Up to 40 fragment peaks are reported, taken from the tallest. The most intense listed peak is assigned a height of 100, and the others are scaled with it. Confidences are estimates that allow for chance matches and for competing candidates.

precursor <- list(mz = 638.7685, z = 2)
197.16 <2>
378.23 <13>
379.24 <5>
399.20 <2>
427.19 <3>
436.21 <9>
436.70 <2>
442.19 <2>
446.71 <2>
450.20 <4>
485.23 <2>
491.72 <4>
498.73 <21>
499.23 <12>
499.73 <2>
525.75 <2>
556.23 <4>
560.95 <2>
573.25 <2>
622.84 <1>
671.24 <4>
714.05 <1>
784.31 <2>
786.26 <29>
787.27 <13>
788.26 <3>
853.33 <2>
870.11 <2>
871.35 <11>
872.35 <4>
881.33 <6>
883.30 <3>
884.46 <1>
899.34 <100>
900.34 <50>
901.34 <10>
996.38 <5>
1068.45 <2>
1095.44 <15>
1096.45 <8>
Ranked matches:
1) DSSHEDDLPVY: firm, 99%
Modified residues: none | Elemental formula: C54H77N13O23 | Calculated monoisotopic mass: 1275.5255 Da | Error: -2.4 ppm | Intensity explained: 79% | Backbone bonds with an ion: 7 of 10 | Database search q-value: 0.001 | From protein: Isoform LCRMP-4 of Dihydropyrimidinase-related protein 3 (DPYSL3, Q14195-2) | Position in protein: 9-19 | Taxon: Homo sapiens | Measured neutral mass: 1275.522 Da
Assignments: 899.34 (b8); 900.34 (b8 isotope); 786.26 (b7); 498.73 (b9++); 1095.44 (b10); 378.23 (y3); 787.27 (b7 isotope); 871.35 (a8); 1096.45 (b10 isotope); 881.33 (b8-H2O); 996.38 (b9); 379.24 (y3 isotope); 671.24 (b6); 556.23 (b5); 450.20 (b8++); 427.19 (b4)

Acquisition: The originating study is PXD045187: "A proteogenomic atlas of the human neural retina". The sample was sourced from Homo sapiens. The sample: material: neural retina; clinical group: healthy (no visual impairment). Digestion enzyme: chymotrypsin. Mass spectrometer used: timsTOF Pro 2. Fragment m/z values are accurate only to about 0.5.